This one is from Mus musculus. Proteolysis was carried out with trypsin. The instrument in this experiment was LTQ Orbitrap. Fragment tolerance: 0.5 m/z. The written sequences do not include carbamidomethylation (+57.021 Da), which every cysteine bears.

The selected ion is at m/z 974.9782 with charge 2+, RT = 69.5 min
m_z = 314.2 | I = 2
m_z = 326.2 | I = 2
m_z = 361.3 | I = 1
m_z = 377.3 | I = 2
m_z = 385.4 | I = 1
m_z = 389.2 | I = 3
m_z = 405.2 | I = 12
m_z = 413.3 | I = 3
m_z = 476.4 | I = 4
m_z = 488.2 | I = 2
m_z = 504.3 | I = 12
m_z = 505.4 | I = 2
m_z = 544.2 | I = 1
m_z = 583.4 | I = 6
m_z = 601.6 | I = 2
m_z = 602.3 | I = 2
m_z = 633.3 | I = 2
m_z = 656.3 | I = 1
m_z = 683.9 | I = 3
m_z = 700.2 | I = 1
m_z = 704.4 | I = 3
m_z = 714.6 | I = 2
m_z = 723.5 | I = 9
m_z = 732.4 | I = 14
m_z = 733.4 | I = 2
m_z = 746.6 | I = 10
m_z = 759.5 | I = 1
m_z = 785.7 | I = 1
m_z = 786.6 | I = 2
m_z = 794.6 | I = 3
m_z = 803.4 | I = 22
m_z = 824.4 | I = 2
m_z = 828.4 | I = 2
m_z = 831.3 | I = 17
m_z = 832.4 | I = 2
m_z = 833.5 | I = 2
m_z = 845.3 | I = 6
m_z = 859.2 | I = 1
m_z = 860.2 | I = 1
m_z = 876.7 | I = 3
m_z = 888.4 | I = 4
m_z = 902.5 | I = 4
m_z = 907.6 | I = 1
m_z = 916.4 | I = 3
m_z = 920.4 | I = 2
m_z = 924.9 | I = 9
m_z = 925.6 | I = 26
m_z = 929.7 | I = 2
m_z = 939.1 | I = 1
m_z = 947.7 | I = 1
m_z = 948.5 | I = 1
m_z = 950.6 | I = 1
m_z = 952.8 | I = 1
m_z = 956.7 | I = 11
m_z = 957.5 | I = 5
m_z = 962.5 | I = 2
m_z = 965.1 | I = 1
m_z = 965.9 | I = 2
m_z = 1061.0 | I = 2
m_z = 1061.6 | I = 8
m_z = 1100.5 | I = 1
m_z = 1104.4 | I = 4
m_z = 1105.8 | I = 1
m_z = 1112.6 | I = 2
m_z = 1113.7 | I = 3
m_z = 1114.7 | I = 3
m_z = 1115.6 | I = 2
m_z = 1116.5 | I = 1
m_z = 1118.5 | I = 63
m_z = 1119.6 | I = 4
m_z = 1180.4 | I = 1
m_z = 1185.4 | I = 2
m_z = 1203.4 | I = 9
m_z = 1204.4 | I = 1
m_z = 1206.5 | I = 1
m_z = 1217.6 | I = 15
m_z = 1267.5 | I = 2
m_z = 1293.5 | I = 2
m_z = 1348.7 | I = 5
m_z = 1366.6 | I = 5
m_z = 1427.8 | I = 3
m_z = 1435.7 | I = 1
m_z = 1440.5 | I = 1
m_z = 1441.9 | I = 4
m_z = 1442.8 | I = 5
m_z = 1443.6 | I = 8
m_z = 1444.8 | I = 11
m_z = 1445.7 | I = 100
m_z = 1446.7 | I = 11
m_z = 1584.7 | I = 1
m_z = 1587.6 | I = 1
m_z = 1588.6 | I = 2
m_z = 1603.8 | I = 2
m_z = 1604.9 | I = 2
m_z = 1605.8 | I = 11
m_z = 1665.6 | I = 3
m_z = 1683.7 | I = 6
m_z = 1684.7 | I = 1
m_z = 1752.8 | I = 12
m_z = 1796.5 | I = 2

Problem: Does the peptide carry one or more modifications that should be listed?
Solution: Yes. Modification(s): a heavy SILAC label on K17.

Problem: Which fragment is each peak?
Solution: {"746.6": "y6", "845.3": "y7", "1061.6": "y9", "1118.5": "y10", "1217.6": "y11", "1445.7": "y13", "723.5": "y13++", "1605.8": "y14", "1752.8": "y15", "925.6": "y16++", "504.3": "b4", "732.4": "b6", "831.3": "b7", "888.4": "b8", "1104.4": "b10", "1203.4": "b11", "1366.6": "b12", "1683.7": "b15", "1427.8": "y13-H2O", "1665.6": "b15-H2O", "476.4": "a4", "704.4": "a6", "803.4": "a7 or y14++", "965.9": "p-H2O++", "505.4": "b4 isotope", "733.4": "b6 isotope", "832.4": "b7 isotope", "1119.6": "y10 isotope", "1204.4": "b11 isotope", "1446.7": "y13 isotope", "1684.7": "b15 isotope"}

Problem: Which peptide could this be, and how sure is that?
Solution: VPFCPMVGSEVYSTEIK[Label:13C(6)]
Estimated confidence: near certain, 99%
Close rivals: none close

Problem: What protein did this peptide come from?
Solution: RuvB-like 1 (Ruvbl1, P60122), residues 91 to 107.

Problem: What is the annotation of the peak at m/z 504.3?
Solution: That's b4 at m/z 504.3, in other words the first 4 residues (VPFC), charge 1+.

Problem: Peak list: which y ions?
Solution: y6, y7, y9, y10, y11, y13, y14, y15 and y16.

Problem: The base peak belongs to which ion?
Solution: For m/z 1445.7, the assignment is y13: the last 13 residues (PMVGSEVYSTEIK), charge 1+.